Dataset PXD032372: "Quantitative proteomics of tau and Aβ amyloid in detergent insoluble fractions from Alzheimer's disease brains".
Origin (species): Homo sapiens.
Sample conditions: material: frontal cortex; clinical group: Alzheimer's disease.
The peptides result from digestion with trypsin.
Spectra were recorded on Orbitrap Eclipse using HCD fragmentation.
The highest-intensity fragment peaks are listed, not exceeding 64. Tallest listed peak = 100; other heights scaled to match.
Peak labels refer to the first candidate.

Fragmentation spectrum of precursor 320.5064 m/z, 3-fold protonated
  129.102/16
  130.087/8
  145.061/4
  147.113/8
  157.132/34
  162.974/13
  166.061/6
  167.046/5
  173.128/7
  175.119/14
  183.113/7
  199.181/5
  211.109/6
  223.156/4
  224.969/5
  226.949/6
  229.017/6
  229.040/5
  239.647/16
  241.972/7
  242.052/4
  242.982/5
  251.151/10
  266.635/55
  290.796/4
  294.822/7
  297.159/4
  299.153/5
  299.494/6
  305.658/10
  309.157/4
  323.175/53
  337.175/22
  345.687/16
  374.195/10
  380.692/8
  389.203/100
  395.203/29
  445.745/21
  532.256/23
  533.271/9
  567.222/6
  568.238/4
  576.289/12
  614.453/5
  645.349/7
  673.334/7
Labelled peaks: y1 at 175.119, y3 at 395.203, y4 at 532.256, y4(2+) at 266.635, y5 at 645.349, y5(2+) at 323.175, b3-18 at 297.159
Rank 1: NSLLHGYR
Confidence: 0.98
Modified residues: none
Molecular formula: C42H66N14O12
Precursor error: -1.1 ppm
Protein: TBC1 domain family member 17 (TBC1D17, Q9HA65)
Observed mass: 958.497 Da